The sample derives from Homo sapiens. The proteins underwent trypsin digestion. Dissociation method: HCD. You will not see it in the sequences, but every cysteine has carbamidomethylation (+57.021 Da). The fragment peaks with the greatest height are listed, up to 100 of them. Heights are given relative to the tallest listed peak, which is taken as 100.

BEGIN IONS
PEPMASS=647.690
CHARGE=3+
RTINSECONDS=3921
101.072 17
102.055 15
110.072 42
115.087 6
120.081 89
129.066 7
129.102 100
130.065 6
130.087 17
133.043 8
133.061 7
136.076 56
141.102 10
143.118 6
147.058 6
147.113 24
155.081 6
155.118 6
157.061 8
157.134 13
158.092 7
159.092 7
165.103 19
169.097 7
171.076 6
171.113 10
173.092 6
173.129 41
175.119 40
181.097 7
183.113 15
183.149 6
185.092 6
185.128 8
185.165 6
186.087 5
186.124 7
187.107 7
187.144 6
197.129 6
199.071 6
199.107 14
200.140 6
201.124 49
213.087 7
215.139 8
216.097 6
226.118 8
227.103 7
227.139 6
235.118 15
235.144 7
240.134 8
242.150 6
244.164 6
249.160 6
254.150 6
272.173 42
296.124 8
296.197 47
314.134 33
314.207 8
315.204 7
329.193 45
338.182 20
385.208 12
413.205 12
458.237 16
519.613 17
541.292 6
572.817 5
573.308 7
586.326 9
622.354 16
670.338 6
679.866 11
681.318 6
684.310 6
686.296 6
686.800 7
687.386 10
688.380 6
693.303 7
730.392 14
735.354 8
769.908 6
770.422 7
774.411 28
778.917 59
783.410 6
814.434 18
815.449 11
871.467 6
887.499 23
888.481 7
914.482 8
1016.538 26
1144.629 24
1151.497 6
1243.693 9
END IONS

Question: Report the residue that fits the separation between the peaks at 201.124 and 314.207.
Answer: Subtraction gives 113.083, which matches the residue mass of leucine or isoleucine (L/I) (113.084).

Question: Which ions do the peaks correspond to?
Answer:
175.119 y1 +R
329.193 y3 +PG
165.103 y3^2
458.237 y4 +E
586.326 y5 +K
687.386 y6 +T
774.411 y7 +S
887.499 y8 +L
1016.538 y9 +E
1144.629 y10 +K
572.817 y10^2
1243.693 y11 +V
622.354 y11^2
679.866 y12^2 +D
730.392 y13^2 +T
778.917 y14^2 +P
814.434 y15^2 +A
914.482 y17^2 +SL
201.124 b2 +IS
314.207 b3 +L
158.092 y1-NH3
769.908 y14-H2O^2
183.113 b2-H2O
296.197 b3-H2O
173.129 a2
296.124 internal PTD-H2O
314.134 internal PTD
413.205 internal PTDV
670.338 internal PTDVKE
102.055 Imm-E

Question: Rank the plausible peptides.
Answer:
1) ISLAPTDVKELSTKEPGR [highly likely]

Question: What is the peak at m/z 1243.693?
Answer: m/z 1243.693 is identified as y11, representing the last 11 residues (VKELSTKEPGR), charge 1+.

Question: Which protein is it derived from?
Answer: Ataxin-2-like protein (ATXN2L, Q8WWM7), residues 499 to 516.

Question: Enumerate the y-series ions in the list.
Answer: y1, y3, y4, y5, y6, y7, y8, y9, y10, y11, y12, y13, y14, y15 and y17.